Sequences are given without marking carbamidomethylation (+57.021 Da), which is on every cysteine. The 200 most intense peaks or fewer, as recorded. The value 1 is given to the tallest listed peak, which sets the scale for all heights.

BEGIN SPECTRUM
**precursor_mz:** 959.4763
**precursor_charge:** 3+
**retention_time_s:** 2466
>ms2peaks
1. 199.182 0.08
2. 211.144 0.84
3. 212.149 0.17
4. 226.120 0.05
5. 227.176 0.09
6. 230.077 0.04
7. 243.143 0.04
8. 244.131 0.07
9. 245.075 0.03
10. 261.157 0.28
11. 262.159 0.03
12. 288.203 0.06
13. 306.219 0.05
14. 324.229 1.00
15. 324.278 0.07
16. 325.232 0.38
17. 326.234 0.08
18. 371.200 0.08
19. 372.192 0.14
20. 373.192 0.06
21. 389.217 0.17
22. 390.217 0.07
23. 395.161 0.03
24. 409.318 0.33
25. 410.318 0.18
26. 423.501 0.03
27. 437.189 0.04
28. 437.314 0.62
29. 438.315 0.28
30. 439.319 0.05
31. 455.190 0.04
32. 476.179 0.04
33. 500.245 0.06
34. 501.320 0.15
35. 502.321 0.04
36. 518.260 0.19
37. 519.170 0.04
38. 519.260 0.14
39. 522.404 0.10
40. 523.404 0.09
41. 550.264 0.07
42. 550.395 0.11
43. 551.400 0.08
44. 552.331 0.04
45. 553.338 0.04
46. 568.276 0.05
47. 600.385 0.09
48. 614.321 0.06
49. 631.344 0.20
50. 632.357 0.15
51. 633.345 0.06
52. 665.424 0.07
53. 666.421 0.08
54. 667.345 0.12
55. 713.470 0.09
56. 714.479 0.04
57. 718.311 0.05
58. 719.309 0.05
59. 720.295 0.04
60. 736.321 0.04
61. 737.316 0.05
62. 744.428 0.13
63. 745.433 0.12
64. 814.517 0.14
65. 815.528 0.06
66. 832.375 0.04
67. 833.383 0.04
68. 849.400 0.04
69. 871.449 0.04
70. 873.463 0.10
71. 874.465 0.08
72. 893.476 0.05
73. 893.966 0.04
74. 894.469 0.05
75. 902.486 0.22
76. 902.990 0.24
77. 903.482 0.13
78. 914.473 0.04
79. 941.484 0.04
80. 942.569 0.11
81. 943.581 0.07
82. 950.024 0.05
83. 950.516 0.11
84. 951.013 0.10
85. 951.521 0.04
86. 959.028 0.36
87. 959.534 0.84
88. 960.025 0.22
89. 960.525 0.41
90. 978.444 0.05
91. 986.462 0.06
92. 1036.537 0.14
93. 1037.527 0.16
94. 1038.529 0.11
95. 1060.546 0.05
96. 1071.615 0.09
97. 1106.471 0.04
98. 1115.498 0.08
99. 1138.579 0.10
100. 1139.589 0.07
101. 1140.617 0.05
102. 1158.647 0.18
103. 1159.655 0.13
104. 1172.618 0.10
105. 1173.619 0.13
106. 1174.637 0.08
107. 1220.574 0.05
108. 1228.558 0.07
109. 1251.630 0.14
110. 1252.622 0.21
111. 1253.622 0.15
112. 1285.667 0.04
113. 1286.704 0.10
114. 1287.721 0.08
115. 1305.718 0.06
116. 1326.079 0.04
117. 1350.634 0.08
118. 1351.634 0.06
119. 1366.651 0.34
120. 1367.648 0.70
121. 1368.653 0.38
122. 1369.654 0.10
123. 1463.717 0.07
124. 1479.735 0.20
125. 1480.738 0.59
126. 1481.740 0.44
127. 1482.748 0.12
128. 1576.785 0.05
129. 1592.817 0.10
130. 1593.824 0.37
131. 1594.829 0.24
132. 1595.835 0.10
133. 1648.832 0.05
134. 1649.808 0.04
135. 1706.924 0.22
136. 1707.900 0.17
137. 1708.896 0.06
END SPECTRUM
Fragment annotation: 288.20 -> y2; 501.32 -> y4; 600.39 -> y5; 713.47 -> y6; 814.52 -> y7; 942.57 -> y8; 1071.62 -> y9; 1158.65 -> y10; 1305.72 -> y11; 1648.83 -> y15; 455.19 -> b4; 568.28 -> b5; 667.35 -> b6; 986.46 -> b9; 1115.50 -> b10; 550.26 -> b5-H2O; 502.32 -> y4+i; 714.48 -> y6+i; 815.53 -> y7+i; 943.58 -> y8+i; 1159.66 -> y10+i
Proposed sequence: TEHSIVGFDELGGDNFSEQTLVNVLR (prob. 0.90)
Error: +2.9 ppm
Explained intensity: 9%
Bonds covered: 15 of 25
Probable second peptide in the scan: LPLLIDNTYEILEQNK (2+, m/z 958.53): 211.14 -> b2; 261.16 -> y2; 324.23 -> b3; 389.22 -> y3; 437.31 -> b4; 518.26 -> y4; 550.40 -> b5; 631.34 -> y5; 665.42 -> b6; 744.43 -> y6; 1036.54 -> y8; 1172.62 -> b10; 1251.63 -> y10; 1366.65 -> y11; 1479.74 -> y12; 1592.82 -> y13

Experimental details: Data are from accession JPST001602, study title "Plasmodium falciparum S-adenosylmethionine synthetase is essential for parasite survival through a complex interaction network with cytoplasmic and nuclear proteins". Conditions of this sample: organism: Plasmodium falciparum; strain: NF54; extract: streptavidin pull-down of biotinylated proteins; method: nanoLC-MS/MS Orbitrap Exploris 480 DDA positive mode. The protease here was trypsin. Precursor fragmentation: HCD.